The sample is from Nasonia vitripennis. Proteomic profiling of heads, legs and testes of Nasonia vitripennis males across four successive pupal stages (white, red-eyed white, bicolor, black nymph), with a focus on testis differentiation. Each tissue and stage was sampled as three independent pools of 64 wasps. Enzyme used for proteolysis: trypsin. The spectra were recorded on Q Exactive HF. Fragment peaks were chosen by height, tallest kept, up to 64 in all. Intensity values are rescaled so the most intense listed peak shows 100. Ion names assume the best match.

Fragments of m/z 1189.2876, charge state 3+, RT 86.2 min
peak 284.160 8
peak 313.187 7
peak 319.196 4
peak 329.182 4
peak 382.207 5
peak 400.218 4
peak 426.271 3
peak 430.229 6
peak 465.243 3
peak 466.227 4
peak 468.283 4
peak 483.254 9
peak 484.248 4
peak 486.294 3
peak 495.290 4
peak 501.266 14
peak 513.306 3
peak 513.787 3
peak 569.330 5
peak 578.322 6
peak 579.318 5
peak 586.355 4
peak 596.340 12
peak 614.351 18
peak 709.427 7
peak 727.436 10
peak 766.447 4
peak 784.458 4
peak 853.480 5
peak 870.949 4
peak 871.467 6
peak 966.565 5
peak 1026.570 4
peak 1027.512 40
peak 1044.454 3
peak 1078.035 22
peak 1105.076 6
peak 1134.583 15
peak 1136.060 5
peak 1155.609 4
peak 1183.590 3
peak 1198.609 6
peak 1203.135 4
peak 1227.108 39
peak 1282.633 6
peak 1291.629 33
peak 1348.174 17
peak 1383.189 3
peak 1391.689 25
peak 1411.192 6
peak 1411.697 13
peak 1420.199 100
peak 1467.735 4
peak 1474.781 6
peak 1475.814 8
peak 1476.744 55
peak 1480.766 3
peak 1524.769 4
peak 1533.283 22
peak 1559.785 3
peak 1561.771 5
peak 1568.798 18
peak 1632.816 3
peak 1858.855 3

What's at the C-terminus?
That is arginine (R).

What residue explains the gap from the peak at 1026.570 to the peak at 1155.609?
They sit 129.039 apart, and that matches glutamate (E) (residue mass 129.043).

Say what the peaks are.
1026.570  y8
513.787  y8^2+
1155.609  y9 +E
870.949  y14^2+
1027.512  y17^2+ +PSE
1078.035  y18^2+ +T
1134.583  y19^2+ +L
1198.609  y20^2+ +Q
1227.108  y21^2+ +G
1291.629  y22^2+ +E
1348.174  y23^2+ +L
1391.689  y24^2+ +S
1420.199  y25^2+ +G
1476.744  y26^2+ +L
1533.283  y27^2+ +L
1568.798  y28^2+ +A
1632.816  y29^2+ +Q
430.229  b4
501.266  b5 +A
614.351  b6 +L
727.436  b7 +L
784.458  b8 +G
1282.633  y22-H2O^2+
1383.189  y24-NH3^2+
1411.192  y25-H2O^2+
1411.697  y25-NH3^2+
1467.735  y26-H2O^2+
1524.769  y27-NH3^2+
1559.785  y28-H2O^2+
284.160  b3-H2O
483.254  b5-H2O
484.248  b5-NH3
596.340  b6-H2O
709.427  b7-H2O
766.447  b8-H2O
853.480  b9-H2O
966.565  b10-H2O
586.355  a6
1183.590  p-NH3^3+
313.187  internal LQA
329.182  internal SLQ
400.218  internal SLQA
426.271  internal LQAL

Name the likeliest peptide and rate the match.
TSLQALLGSLEGQLTPSETNQLEEPVRELQER
Est. probability: 99%